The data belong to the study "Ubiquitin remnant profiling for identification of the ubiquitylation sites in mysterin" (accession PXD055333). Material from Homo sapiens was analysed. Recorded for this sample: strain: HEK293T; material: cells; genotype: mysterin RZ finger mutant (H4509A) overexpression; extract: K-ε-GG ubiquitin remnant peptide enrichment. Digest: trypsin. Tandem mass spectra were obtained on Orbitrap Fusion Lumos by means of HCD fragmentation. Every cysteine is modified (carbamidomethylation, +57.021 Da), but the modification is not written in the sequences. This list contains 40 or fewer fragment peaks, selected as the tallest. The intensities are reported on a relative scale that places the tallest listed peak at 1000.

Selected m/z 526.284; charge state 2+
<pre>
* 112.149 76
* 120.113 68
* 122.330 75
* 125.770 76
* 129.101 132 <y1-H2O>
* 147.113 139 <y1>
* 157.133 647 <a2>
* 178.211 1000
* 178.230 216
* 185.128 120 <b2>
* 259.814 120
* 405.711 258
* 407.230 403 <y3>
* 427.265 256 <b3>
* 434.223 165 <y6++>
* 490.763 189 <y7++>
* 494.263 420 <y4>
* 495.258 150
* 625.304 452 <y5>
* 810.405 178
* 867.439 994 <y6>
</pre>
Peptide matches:
1) ALK[+114.0429]MSPYK 99%
PTMs: a diglycine remnant of ubiquitin on K3 | Molecular formula: C47H78N12O13S | Theoretical neutral mass: 1050.5532 Da | Matched intensity: 64% | Cleavages seen: 6 of 7 | Source protein: DNA-dependent protein kinase catalytic subunit (PRKDC, P78527) | Position in protein: 1405-1412 | Species: Homo sapiens